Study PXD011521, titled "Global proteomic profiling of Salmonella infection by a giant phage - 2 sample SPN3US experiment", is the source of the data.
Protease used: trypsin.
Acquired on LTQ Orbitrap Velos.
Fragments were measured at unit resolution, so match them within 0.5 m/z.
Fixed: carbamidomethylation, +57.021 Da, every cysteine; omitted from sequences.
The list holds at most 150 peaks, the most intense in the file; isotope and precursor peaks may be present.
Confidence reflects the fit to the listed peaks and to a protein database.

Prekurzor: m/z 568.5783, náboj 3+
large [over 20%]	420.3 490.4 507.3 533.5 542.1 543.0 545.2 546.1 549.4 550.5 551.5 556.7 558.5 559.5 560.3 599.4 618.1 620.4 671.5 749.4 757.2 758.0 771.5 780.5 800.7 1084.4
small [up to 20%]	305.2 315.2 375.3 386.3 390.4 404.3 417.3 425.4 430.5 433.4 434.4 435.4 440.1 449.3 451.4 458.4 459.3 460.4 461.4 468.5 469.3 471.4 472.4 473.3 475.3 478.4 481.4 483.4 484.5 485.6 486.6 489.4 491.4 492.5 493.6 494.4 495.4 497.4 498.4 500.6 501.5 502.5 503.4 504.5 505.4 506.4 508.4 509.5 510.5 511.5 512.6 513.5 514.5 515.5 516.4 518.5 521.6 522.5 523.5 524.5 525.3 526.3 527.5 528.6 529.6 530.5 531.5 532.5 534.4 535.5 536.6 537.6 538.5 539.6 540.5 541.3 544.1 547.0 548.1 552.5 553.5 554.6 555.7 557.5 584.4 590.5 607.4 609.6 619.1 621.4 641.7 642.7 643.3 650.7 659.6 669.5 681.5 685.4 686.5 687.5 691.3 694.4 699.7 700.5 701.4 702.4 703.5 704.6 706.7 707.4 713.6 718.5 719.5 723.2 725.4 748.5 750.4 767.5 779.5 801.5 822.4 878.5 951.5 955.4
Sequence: GSDGSSSFTEELSDGTK
Estimated confidence: 0.99
Formula: C68H106N18O33; Calculated mass: 1702.7170 Da; Explained intensity: 19%; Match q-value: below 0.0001; Measured neutral mass: 1702.713 Da
Fragment ions: 507.3 (y5), 599.4 (b12^2), 620.4 (y6), 543.0 (b11^2), 749.4 (y7), 780.5 (y15^2), 1084.4 (b11), 420.3 (y4), 490.4 (y9^2 or y5-NH3), 779.5 (b16^2), 508.4 (y5 iso1), 404.3 (b5), 607.4 (y11^2), 725.4 (b8), 621.4 (y6 iso1), 694.4 (y13^2), 375.3 (y7^2), 878.5 (y8), 750.4 (y7 iso1), 955.4 (b10), 478.4 (b10^2), 386.3 (b5-H2O), 305.2 (y3)